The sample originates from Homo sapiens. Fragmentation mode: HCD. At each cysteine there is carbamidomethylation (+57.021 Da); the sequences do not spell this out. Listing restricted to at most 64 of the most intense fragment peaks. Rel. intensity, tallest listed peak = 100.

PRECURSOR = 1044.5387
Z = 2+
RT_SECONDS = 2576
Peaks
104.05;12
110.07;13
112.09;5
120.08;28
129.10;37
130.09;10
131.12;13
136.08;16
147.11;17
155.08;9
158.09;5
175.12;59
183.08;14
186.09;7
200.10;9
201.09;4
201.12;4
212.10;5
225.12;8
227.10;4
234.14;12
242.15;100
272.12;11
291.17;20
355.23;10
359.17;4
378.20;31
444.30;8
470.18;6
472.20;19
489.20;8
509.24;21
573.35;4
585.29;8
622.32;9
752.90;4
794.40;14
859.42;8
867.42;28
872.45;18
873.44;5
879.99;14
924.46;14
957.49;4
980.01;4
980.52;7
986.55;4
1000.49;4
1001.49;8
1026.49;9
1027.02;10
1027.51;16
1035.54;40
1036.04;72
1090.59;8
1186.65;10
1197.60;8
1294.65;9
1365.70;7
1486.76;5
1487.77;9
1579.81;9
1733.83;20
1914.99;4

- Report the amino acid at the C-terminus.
  Lysine, K.

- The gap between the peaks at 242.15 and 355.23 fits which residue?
  Difference 113.08, in line with leucine or isoleucine (L/I) (residue mass 113.08).

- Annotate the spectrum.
  y1 at 147.11; y2 at 234.14; y3 at 291.17; y4 at 378.20; y5 at 509.24; y6 at 622.32; y8 at 794.40; y16 at 1733.83; y16(2+) at 867.42; b2 at 242.15; b3 at 355.23; b11 at 1294.65; b12 at 1365.70; b14 at 1579.81; y1-H2O at 129.10; y1-NH3 at 130.09; b2-NH3 at 225.12; prec-H2O(2+) at 1035.54; internal EA-H2O at 183.08; internal EA at 201.09; internal PE at 227.10; immonium M at 104.05; immonium R-NH3 at 112.09; prec-H2O(2+) M+1 at 1036.04

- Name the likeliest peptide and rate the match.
  LQIPEEEREAVATIMSGSK
Match confidence: 0.99